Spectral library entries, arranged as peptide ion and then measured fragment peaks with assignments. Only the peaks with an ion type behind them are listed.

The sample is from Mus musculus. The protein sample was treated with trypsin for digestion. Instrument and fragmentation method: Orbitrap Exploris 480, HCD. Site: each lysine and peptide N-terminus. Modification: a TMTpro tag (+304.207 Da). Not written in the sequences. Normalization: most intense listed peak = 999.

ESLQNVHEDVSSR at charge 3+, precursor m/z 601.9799
101.072	184	imm Q
102.056	35	imm E
110.072	999	imm H
112.087	59	imm R-NH3
158.093	123	y1-NH3
173.129	62	SL-CO internal
175.119	325	y1
201.124	27	SL internal
217.082	36	ED-CO internal
237.135	45	VH internal
239.114	66	HE-CO internal
242.150	21	LQ internal
243.109	59	QN internal
245.077	42	ED internal
245.125	70	y2-NH3
249.099	38	HE-H2O internal
262.151	50	y2
267.109	123	HE internal
305.214	67	intact tag
332.157	69	y3-NH3
349.183	116	y3
364.126	46	HED-H2O internal
382.136	102	HED internal
406.262	40	a1
415.194	194	y7^2+
430.242	52	y4-H2O
434.257	264	b1
448.252	639	y4
481.205	72	VHED internal
493.295	63	a2
503.279	155	b2-H2O
521.290	643	b2
546.253	39	y5-NH3
556.805	21	b7^2+
563.280	322	y5
606.380	134	a3
616.364	79	b3-H2O
634.375	464	b3
674.312	94	y6-H2O
678.841	26	b9^2+
679.341	33	b9^2+ M+1
692.323	501	y6
734.439	51	a4
762.434	362	b4
811.370	42	y7-H2O
812.352	39	y7-NH3
829.382	594	y7
848.483	61	a5
859.451	28	b5-NH3
876.477	355	b5
928.450	106	y8
947.551	32	a6
975.545	81	b6
1024.486	20	y9-H2O
1025.466	36	y9-NH3
1042.491	135	y9
1153.527	57	y10-NH3
1170.553	55	y10
1283.632	21	y11
1370.669	40	y12
Estimated confidence: high, 99%

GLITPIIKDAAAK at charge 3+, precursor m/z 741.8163
183.150	73	PI-CO internal
211.145	63	PI internal
305.214	586	intact tag
362.236	431	b1
447.326	242	a2
451.321	691	y1
475.321	999	b2
522.358	426	y2
548.340	76	KD internal
560.410	171	a3
588.405	868	b3
593.396	286	y3
606.386	122	y6^2+
661.425	66	IKD internal
661.462	71	a4
662.927	160	y7^2+
664.433	643	y4
671.444	198	b4-H2O
689.454	945	b4
722.994	112	b8^2+
756.534	100	PIIK internal
767.997	379	y9^2+
779.461	398	y5
780.507	375	b9^2+
816.024	121	b10^2+
818.521	165	y10^2+
851.545	151	b11^2+
871.563	224	PIIKD internal
871.602	95	a6
875.068	70	y11^2+
887.064	103	b12^2+
899.591	332	b6
942.603	94	PIIKDA internal
1012.681	179	b7
1211.765	141	y6
1324.856	88	y7
1534.985	220	y9
1636.041	72	y10
Estimated confidence: high, 99%